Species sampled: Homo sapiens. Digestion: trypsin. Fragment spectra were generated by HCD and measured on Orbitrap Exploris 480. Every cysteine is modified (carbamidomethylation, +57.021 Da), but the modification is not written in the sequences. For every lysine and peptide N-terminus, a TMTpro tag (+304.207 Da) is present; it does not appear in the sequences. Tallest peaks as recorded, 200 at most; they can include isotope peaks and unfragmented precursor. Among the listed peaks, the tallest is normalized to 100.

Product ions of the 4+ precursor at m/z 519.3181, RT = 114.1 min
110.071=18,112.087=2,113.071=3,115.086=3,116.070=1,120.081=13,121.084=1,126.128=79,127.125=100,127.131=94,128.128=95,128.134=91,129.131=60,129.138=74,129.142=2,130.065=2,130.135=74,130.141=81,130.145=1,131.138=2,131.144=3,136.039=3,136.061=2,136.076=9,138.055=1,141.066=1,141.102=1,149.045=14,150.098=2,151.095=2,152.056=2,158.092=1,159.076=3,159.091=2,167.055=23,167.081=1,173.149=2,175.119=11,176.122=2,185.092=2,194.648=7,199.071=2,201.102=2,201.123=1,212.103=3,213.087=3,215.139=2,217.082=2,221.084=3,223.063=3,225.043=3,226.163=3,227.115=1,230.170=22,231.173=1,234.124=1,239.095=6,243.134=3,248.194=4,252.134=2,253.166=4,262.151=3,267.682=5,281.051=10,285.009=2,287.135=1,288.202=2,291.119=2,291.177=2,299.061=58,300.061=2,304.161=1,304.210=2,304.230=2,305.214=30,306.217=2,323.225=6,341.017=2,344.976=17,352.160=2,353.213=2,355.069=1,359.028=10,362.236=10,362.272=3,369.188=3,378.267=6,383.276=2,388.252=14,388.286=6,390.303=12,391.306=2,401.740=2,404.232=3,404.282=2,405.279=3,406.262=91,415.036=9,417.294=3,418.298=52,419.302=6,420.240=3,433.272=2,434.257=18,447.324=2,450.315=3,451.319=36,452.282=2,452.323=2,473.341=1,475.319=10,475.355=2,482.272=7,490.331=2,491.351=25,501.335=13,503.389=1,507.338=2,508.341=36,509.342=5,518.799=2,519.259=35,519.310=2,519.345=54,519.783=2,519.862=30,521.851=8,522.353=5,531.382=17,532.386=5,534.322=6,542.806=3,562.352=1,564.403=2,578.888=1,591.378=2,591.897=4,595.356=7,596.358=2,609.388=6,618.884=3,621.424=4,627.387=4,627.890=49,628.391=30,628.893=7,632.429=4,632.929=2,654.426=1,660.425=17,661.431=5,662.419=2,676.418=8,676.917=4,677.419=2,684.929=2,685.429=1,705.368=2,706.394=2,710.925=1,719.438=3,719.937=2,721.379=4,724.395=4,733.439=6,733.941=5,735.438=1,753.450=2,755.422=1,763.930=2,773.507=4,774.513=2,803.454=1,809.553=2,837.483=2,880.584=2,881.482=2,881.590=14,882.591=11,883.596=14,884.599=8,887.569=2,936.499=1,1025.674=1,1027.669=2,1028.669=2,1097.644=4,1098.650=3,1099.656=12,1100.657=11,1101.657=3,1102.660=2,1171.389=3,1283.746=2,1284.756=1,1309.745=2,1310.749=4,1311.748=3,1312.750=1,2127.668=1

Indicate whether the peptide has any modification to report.
Nope.

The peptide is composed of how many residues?
13 amino acid residues.

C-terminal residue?
The residue is lysine (K).

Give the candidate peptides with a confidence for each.
1. ILELLRPDPNTGK (99%)

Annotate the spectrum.
112.087	imm R-17
126.128	tag reporter
127.125	tag reporter
127.131	tag reporter
128.128	tag reporter
128.134	tag reporter
129.131	tag reporter
129.138	tag reporter
129.142	tag reporter
130.135	tag reporter
130.141	tag reporter
130.145	tag reporter
131.138	tag reporter
131.144	tag reporter
226.163	y1^2+
305.214	whole tag
306.217	whole tag 13C
353.213	y4-18^2+
369.188	internal RPD
383.276	internal LLR
390.303	a1
391.306	a1 13C
401.740	y5-18^2+
418.298	b1
419.302	b1 13C
451.319	y1
452.323	y1 13C
482.272	internal LRPD
490.331	y2-18
503.389	a2
508.341	y2
509.342	y2 13C
521.851	b6^2+
522.353	b6^2+ 13C
531.382	b2
532.386	b2 13C
591.378	y3-18
609.388	y3
618.884	b8-18^2+
627.890	b8^2+
628.391	b8^2+ 13C
628.893	b8^2+ 13C2
632.429	a3
660.425	b3
661.431	b3 13C
676.418	b9^2+
676.917	b9^2+ 13C
677.419	b9^2+ 13C2
733.439	b10^2+
733.941	b10^2+ 13C
763.930	y11-17^2+
773.507	b4
774.513	b4 13C
803.454	y5-17
1025.674	b6-17
1283.746	y9-18
1284.756	y9-18 13C

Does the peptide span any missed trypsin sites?
There are none.

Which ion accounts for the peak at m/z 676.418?
At m/z 676.418: b9^2+, corresponding to the first 9 residues (ILELLRPDP), charge 2+.